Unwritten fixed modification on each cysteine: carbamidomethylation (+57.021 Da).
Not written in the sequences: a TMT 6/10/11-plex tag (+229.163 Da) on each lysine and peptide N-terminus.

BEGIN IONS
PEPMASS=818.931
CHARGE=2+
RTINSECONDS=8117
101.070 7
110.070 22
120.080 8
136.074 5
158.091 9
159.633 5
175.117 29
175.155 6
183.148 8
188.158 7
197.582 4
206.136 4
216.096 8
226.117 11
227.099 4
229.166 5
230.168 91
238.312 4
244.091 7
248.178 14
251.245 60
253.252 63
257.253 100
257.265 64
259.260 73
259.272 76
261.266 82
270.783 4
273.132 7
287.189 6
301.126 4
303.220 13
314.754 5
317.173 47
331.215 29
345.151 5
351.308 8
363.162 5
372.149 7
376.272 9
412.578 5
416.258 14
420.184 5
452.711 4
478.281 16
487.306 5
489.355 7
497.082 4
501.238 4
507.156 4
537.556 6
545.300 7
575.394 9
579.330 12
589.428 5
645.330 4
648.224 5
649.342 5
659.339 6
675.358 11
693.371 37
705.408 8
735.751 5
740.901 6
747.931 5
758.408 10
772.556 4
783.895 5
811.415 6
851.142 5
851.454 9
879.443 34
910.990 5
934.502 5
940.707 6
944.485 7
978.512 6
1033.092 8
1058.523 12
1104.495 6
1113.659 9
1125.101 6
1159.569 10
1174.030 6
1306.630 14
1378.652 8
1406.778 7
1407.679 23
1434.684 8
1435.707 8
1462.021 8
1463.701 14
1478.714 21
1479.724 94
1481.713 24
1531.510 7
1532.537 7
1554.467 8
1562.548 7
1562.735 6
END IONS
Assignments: 230.17 = cleaved tag; 693.37 = b4; 879.44 = b5; 175.12 = y1; 331.22 = b1; 478.28 = b2; 416.26 = y3; 1306.63 = y10; 303.22 = a1; 1058.52 = y8; 579.33 = b3; 675.36 = b4-18; 758.41 = y6; 1159.57 = y9; 158.09 = y1-17; 851.45 = a5; 120.08 = Imm-F; 101.07 = Imm-Q; 545.30 = y4; 944.49 = y7; 978.51 = b6; 659.34 = y5
Leading candidate: TFTNWVNEQLR
Confidence in the match: high
Monoisotopic mass: 1635.8572 Da; Backbone bonds with an ion: 9 of 10; Protein's organism: Mytilus galloprovincialis; Precursor neutral mass: 1635.847 Da; Cleavage: one end was not made by the enzyme; Stretches of unproven order: Q9-L10

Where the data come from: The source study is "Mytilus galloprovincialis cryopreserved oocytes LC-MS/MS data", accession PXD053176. The biological source of the sample is Mytilus galloprovincialis. Conditions of this sample: material: oocytes; multiplexed conditions: seawater control, DMSO 1.5 M, ethylene glycol 1.5 M, each cryoprotectant with flash freezing or monitored slow freezing; fraction: 7. The sample was digested using trypsin. Spectra were acquired on LTQ Orbitrap Elite.